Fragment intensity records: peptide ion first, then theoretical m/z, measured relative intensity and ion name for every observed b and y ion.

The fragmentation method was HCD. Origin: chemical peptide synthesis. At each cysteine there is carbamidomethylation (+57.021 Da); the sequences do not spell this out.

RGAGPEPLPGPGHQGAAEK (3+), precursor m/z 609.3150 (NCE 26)
147.113;32 y1 | 220.124;4 b5++ | 276.155;6 y2 | 284.646;55 b6++
333.172;274 b7++ | 342.188;18 b4 | 347.193;6 y3 | 370.688;17 y7++
389.714;30 b8++ | 418.230;6 y4 | 438.240;16 b9++ | 447.725;119 y9++
466.751;14 b10++ | 475.251;14 y5 | 476.236;21 y10++ | 524.762;1000 y11++
568.284;447 b6 | 581.304;8 y12++ | 603.310;121 y6 | 612.318;29 b13++
629.831;71 y13++ | 665.337;25 b7 | 676.347;21 b14++ | 740.369;30 y7
740.376;30 b16++ | 775.895;27 b17++ | 778.421;536 b8 | 797.390;14 y8
835.418;15 y18++ | 840.416;68 b18++ | 894.443;78 y9 | 932.495;45 b10
951.464;85 y10 | 1048.517;431 y11 | 1086.569;6 b12 | 1161.601;10 y12
1258.654;6 y13

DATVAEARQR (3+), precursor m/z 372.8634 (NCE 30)
175.119;112 y1 | 187.071;142 b2 | 265.662;299 y4++ | 288.119;23 b3
303.178;35 y2 | 330.183;49 y5++ | 365.701;700 y6++ | 415.236;591 y7++
459.279;15 y3 | 465.759;1000 y8++ | 501.278;49 y9++ | 530.316;18 y4
659.358;12 y5 | 730.395;53 y6

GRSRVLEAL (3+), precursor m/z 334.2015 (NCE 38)
132.102;609 y1 | 203.139;53 y2 | 214.130;122 b2 | 229.135;1000 b4++
278.669;235 b5++ | 301.162;45 b3 | 335.211;288 b6++ | 399.733;439 b7++
457.263;51 b4 | 556.331;53 b5 | 669.415;91 b6 | 798.458;57 b7

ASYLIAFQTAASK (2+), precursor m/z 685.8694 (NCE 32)
147.113;67 y1 | 159.076;50 b2 | 234.145;130 y2 | 303.166;4 y6++
305.182;180 y3 | 322.140;580 b3 | 376.219;154 y4 | 376.701;7 y7++
435.224;401 b4 | 468.761;7 y9++ | 477.267;260 y5 | 548.308;69 b5
605.325;155 y6 | 619.345;22 b6 | 752.394;480 y7 | 766.413;10 b7
823.431;1000 y8 | 936.515;627 y9 | 1049.599;170 y10 | 1212.662;24 y11
1299.694;5 y12

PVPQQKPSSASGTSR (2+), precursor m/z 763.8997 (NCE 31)
175.119;9 y1 | 197.128;28 b2 | 422.240;6 b4 | 489.254;4 y10++
507.252;7 y5 | 550.298;10 b5 | 553.283;11 y11++ | 578.289;5 y6
617.313;10 y12++ | 665.839;1000 y13++ | 678.393;12 b6 | 715.373;31 y14++
752.353;5 y8 | 849.406;285 y9 | 977.501;64 y10 | 1105.560;54 y11
1233.618;12 y12 | 1330.671;54 y13

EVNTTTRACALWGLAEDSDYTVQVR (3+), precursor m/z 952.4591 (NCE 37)
175.119;574 y1 | 229.118;163 b2 | 274.187;211 y2 | 402.246;384 y3
501.314;272 y4 | 602.362;346 y5 | 730.851;396 b13++ | 765.425;1000 y6
880.452;236 y7 | 967.484;761 y8 | 1082.511;574 y9 | 1104.510;279 b10
1105.537;143 y19++ | 1211.554;359 y10 | 1217.594;451 b11 | 1282.591;490 y11
1452.697;317 y13 | 1460.695;260 b13

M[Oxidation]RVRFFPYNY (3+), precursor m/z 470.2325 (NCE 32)
182.081;164 y1 | 280.160;21 b4++ | 296.124;14 y2 | 353.694;58 b5++
427.229;1000 b6++ | 475.755;59 b7++ | 557.287;171 b8++ | 614.308;158 b9++

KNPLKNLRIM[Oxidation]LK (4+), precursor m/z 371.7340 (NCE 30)
147.113;395 y1 | 243.145;94 b2 | 260.197;133 y2 | 338.712;75 y5++
340.198;197 b3 | 344.551;32 y8+++ | 348.214;25 b6++ | 359.901;30 b9+++
382.246;124 y9+++ | 395.254;231 y6++ | 407.232;41 y3 | 408.913;72 b10+++
414.597;681 y10+++ | 446.608;26 b11+++ | 452.276;1000 y7++ | 452.611;128 y11+++
453.282;275 b4 | 516.323;708 y8++ | 520.316;57 y4 | 572.865;346 y9++
581.377;48 b5 | 612.866;56 b10++ | 621.392;238 y10++ | 676.417;26 y5
789.502;37 y6 | 903.544;77 y7

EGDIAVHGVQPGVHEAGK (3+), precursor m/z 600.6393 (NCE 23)
147.113;10 y1 | 187.071;48 b2 | 204.134;31 y2 | 271.140;47 y5++
275.171;47 y3 | 302.098;127 b3 | 397.711;692 y8++ | 404.214;35 y4
415.182;58 b4 | 439.722;46 b9++ | 461.741;60 y9++ | 486.219;54 b5
503.751;195 b10++ | 539.786;154 y11++ | 541.273;135 y5 | 585.288;59 b6
608.315;484 y12++ | 630.323;12 b13++ | 640.341;47 y6 | 657.849;311 y13++
693.368;677 y14++ | 697.363;88 y7 | 698.852;12 b14++ | 722.347;52 b7
749.910;189 y15++ | 763.373;52 b15++ | 779.368;13 b8 | 794.416;1000 y8
798.892;13 b16++ | 807.423;205 y16++ | 827.403;58 b17++ | 835.934;146 y17++
878.437;108 b9 | 922.474;36 y9 | 1006.495;165 b10 | 1078.564;30 y11

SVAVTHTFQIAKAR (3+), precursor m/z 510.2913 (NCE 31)
175.119;47 y1 | 187.108;254 b2 | 223.148;9 y4++ | 246.156;22 y2
258.145;112 b3 | 279.690;8 y5++ | 343.719;7 y6++ | 357.213;13 b4
374.251;44 y3 | 445.288;107 y4 | 458.261;7 b5 | 467.777;29 y8++
536.307;189 y9++ | 558.372;69 y5 | 586.830;361 y10++ | 595.320;6 b6
636.365;162 y11++ | 671.883;1000 y12++ | 686.431;52 y6 | 721.417;17 y13++
833.499;94 y7 | 934.547;160 y8 | 971.495;17 b9 | 1071.606;27 y9
1172.653;19 y10